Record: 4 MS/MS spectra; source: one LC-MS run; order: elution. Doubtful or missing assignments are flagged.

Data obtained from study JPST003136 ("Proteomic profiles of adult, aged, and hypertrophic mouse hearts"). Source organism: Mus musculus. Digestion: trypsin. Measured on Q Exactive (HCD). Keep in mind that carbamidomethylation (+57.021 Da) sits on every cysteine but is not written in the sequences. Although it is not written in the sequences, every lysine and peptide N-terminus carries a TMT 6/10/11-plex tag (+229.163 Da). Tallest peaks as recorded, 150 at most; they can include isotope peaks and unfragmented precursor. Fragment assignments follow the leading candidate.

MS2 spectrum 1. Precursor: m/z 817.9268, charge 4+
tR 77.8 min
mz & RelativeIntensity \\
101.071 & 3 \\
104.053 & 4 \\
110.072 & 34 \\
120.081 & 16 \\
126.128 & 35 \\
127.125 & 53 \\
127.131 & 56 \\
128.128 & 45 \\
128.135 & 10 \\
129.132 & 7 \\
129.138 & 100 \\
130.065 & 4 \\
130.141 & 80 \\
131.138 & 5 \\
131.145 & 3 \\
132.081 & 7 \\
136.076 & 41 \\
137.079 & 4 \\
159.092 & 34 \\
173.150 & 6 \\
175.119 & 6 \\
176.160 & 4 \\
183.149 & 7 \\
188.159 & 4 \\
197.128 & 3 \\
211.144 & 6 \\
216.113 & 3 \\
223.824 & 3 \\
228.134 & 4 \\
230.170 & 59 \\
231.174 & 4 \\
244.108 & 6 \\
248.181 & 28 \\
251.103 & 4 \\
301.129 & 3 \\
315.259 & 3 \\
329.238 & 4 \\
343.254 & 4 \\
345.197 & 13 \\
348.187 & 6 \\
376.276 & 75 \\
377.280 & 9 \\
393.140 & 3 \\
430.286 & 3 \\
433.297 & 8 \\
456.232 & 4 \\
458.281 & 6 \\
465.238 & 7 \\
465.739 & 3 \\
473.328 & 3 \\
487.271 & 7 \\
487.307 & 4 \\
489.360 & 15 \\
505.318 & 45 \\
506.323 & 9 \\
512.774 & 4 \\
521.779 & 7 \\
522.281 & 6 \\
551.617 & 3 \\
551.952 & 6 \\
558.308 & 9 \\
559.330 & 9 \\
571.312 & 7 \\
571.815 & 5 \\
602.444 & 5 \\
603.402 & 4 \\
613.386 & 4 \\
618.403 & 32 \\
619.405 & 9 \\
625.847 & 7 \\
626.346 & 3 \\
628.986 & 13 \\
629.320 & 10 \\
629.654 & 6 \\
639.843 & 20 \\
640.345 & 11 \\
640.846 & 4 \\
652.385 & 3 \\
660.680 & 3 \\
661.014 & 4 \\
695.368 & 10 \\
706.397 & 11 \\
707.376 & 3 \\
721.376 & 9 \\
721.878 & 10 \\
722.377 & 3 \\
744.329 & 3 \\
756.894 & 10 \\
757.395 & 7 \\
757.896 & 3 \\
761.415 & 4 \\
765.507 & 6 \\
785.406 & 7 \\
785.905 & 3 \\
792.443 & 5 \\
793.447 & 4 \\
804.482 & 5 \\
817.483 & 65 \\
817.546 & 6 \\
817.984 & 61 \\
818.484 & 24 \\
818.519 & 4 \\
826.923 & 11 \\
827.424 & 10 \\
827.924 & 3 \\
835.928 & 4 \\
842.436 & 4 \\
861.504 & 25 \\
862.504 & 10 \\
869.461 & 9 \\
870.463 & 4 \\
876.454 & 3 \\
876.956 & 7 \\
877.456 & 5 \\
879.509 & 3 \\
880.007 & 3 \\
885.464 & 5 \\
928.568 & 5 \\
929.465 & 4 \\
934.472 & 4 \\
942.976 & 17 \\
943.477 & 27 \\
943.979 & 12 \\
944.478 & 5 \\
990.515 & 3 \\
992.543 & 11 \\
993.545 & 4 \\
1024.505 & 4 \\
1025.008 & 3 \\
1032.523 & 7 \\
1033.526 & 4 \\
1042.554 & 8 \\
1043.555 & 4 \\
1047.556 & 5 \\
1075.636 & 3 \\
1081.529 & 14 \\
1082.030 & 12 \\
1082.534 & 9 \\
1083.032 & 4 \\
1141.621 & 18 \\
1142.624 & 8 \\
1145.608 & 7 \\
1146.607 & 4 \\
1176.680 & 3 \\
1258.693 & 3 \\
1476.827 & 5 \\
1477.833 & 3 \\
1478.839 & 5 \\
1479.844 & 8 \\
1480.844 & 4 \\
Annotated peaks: 376.276 (y1) | 505.318 (y2) | 618.403 (y3) | 804.482 (y4) | 861.504 (y5) | 992.543 (y6) | 487.271 (b2) | 558.308 (b3) | 695.368 (b4) | 348.187 (b4^2) | 842.436 (b5) | 929.465 (b6) | 465.238 (b6^2) | 1042.554 (b7) | 521.779 (b7^2) | 1141.621 (b8) | 571.312 (b8^2) | 639.843 (b9^2) | 721.376 (b10^2) | 756.894 (b11^2) | 785.406 (b12^2) | 835.928 (b13^2) | 885.464 (b14^2) | 942.976 (b15^2) | 628.986 (b15^3) | 1024.505 (b16^2) | 1081.529 (b17^2) | 487.307 (y2-H2O) | 456.232 (b6-H2O^2) | 512.774 (b7-H2O^2) | 826.923 (b13-H2O^2) | 876.454 (b14-H2O^2) | 876.956 (b14-NH3^2) | 216.113 (internal-GW-CO) | 228.134 (internal-NI) | 244.108 (internal-GW) | 301.129 (internal-HY) | 393.140 (internal-DYN) | 101.071 (imm Q) | 104.053 (imm M) | 110.072 (imm H) | 120.081 (imm F) | 136.076 (imm Y) | 159.092 (imm W) | 230.170 (tag ion) | 126.128 (reporter) | 127.125 (reporter) | 127.131 (reporter) | 128.128 (reporter) | 128.135 (reporter) | 129.132 (reporter) | 129.138 (reporter) | 130.141 (reporter) | 131.138 (reporter) | 131.145 (reporter) | 137.079 (imm Y+i) | 231.174 (tag ion+i) | 377.280 (y1+i) | 465.739 (b6^2+i) | 506.323 (y2+i) | 522.281 (b7^2+i) | 571.815 (b8^2+i) | 619.405 (y3+i) | 629.320 (b15^3+i) | 629.654 (b15^3+2i) | 640.345 (b9^2+i) | 640.846 (b9^2+2i) | 721.878 (b10^2+i) | 722.377 (b10^2+2i) | 757.395 (b11^2+i) | 757.896 (b11^2+2i) | 785.905 (b12^2+i) | 827.424 (b13-H2O^2+i) | 827.924 (b13-H2O^2+2i) | 862.504 (y5+i) | 877.456 (b14-NH3^2+i) | 943.477 (b15^2+i) | 943.979 (b15^2+2i) | 944.478 (b15^2+3i) | 993.545 (y6+i) | 1025.008 (b16^2+i) | 1043.555 (b7+i) | 1082.030 (b17^2+i) | 1082.534 (b17^2+2i) | 1083.032 (b17^2+3i) | 1142.624 (b8+i)
Candidate: QEAHFSLVHYAGTVDYNIMGWLEK selected as M+2
Assignment confidence: 99%

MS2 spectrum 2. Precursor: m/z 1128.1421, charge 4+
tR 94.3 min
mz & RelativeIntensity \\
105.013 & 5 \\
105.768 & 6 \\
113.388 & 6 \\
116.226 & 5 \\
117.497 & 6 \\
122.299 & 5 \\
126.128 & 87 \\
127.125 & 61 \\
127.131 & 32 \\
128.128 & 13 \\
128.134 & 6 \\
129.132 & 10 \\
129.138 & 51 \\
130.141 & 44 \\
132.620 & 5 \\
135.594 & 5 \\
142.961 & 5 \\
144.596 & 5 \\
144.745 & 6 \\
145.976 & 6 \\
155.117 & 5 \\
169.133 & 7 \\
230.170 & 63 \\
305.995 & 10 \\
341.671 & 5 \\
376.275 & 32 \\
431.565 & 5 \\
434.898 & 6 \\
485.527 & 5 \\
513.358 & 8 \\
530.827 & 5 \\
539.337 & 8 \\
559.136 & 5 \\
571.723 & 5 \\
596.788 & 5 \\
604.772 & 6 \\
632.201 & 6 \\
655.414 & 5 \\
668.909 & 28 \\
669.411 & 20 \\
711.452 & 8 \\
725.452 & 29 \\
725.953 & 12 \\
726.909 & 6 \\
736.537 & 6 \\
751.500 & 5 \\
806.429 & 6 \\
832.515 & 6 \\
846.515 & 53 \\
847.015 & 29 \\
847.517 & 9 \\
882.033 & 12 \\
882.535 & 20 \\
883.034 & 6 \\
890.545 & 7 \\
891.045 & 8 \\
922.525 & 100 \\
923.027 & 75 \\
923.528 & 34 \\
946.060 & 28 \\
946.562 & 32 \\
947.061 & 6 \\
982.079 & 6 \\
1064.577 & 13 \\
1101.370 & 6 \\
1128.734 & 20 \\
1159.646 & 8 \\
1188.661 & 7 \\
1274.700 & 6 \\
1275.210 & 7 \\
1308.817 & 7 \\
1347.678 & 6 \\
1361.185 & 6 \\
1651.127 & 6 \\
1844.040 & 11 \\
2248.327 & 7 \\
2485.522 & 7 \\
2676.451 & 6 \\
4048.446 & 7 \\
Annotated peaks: 376.275 (y1) | 539.337 (y2) | 1064.577 (y7) | 1844.040 (y14) | 922.525 (y14^2) | 1159.646 (y18^2) | 513.358 (b3) | 668.909 (b11^2) | 725.452 (b12^2) | 846.515 (b14^2) | 882.033 (b15^2) | 946.060 (b16^2) | 751.500 (b5-NH3) | 230.170 (tag ion) | 126.128 (reporter) | 127.125 (reporter) | 127.131 (reporter) | 128.128 (reporter) | 128.134 (reporter) | 129.132 (reporter) | 129.138 (reporter) | 130.141 (reporter) | 669.411 (b11^2+i) | 725.953 (b12^2+i) | 847.015 (b14^2+i) | 847.517 (b14^2+2i) | 882.535 (b15^2+i) | 883.034 (b15^2+2i) | 923.027 (y14^2+i) | 923.528 (y14^2+2i) | 946.562 (b16^2+i) | 947.061 (b16^2+2i)
Candidate: IGLVRPGTALELLEAQAATGFIVDPVSNLRLPVEEAYK selected as M+1
Assignment confidence: 85%
Lower-ranked matches: none of these, 15%

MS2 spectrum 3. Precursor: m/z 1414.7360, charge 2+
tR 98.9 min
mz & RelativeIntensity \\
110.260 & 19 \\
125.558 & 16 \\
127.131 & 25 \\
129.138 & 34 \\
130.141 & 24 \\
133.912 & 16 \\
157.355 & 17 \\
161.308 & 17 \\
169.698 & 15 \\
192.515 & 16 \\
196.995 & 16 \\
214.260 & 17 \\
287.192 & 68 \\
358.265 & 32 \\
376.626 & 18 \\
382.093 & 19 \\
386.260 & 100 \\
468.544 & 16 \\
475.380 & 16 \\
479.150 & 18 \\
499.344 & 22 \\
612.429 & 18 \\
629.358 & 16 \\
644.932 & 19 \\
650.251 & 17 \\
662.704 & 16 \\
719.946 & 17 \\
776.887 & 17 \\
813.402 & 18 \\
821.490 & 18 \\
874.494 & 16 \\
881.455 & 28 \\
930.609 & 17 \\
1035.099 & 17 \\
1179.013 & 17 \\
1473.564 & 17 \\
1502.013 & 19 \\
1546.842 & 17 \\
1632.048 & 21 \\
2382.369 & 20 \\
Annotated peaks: 881.455 (y7) | 287.192 (b1) | 386.260 (b2) | 499.344 (b3) | 612.429 (b4) | 358.265 (a2) | 127.131 (reporter) | 129.138 (reporter) | 130.141 (reporter)
Candidate: GVILTSECPGIFSAGLDLLEMYGR selected as M+1
Assignment confidence: 60%
Lower-ranked matches: none of these, 40%

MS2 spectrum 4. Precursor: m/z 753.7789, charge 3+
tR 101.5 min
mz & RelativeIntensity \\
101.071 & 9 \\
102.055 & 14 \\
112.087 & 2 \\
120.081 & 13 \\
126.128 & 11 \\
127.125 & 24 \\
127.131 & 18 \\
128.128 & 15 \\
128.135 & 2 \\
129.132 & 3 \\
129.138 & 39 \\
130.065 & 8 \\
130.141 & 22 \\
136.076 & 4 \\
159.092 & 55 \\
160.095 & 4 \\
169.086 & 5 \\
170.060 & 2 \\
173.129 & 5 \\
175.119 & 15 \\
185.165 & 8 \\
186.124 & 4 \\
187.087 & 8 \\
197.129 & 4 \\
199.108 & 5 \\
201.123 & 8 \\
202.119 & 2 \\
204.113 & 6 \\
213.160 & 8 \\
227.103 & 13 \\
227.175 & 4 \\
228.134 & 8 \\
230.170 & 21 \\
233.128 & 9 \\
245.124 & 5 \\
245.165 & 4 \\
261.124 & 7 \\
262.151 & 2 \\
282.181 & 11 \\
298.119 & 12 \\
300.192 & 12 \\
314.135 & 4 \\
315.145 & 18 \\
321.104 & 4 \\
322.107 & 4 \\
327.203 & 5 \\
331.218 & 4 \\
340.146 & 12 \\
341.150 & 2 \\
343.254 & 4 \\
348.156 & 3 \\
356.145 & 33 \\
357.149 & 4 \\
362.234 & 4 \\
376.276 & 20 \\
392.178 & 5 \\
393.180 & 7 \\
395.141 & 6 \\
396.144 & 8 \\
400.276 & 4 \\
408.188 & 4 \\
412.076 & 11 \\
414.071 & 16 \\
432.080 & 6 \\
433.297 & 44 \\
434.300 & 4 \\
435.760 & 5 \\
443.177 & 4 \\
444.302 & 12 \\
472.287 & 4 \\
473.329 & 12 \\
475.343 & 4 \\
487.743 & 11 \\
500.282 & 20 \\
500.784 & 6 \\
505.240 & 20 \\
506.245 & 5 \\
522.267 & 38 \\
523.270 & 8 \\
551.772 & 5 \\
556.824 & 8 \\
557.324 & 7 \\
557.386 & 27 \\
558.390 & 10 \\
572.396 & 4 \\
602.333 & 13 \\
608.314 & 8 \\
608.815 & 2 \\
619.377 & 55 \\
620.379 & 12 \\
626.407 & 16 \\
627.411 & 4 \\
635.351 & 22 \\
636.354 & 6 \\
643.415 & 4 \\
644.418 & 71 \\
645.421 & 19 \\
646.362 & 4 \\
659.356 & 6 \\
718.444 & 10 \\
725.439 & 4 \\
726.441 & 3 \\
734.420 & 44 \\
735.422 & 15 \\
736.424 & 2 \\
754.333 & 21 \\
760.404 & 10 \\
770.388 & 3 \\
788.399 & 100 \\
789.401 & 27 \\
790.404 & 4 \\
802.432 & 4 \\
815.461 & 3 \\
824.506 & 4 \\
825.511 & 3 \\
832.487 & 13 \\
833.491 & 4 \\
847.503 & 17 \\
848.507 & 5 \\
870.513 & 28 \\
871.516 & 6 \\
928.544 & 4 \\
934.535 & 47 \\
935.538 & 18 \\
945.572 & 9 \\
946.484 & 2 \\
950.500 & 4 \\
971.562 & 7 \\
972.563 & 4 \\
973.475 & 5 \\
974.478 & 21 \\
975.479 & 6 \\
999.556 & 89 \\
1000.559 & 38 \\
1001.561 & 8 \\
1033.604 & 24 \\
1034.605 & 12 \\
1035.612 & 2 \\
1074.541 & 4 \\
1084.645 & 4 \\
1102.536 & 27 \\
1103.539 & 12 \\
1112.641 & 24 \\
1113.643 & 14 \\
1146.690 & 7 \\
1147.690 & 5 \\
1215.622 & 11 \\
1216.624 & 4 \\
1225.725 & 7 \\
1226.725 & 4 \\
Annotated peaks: 175.119 (y1) | 262.151 (y2) | 522.267 (y4) | 635.351 (y5) | 734.420 (y6) | 847.503 (y7) | 934.535 (y8) | 1033.604 (y9) | 1146.690 (y10) | 331.218 (b1) | 444.302 (b2) | 557.386 (b3) | 644.418 (b4) | 870.513 (b6) | 999.556 (b7) | 1112.641 (b8) | 1225.725 (b9) | 245.124 (y2-NH3) | 408.188 (y3-NH3) | 505.240 (y4-NH3) | 626.407 (b4-H2O) | 971.562 (a7) | 1084.645 (a8) | 282.181 (internal-LVS-H2O) | 300.192 (internal-LVS) | 314.135 (internal-SPE) | 348.156 (internal-PYS) | 356.145 (internal-PEE) | 443.177 (internal-SPEE) | 102.055 (imm E) | 112.087 (imm R-NH3) | 136.076 (imm Y) | 230.170 (tag ion) | 126.128 (reporter) | 127.125 (reporter) | 127.131 (reporter) | 128.128 (reporter) | 128.135 (reporter) | 129.132 (reporter) | 129.138 (reporter) | 130.141 (reporter) | 357.149 (internal-PEE+i) | 506.245 (y4-NH3+i) | 523.270 (y4+i) | 558.390 (b3+i) | 627.411 (b4-H2O+i) | 636.354 (y5+i) | 645.421 (b4+i) | 735.422 (y6+i) | 736.424 (y6+2i) | 848.507 (y7+i) | 871.516 (b6+i) | 935.538 (y8+i) | 972.563 (a7+i) | 1000.559 (b7+i) | 1001.561 (b7+2i) | 1034.605 (y9+i) | 1035.612 (y9+2i) | 1113.643 (b8+i) | 1147.690 (y10+i) | 1226.725 (b9+i)
Candidate: TLLSPEEILVSIVIPYSR selected as M+1
Assignment confidence: 99%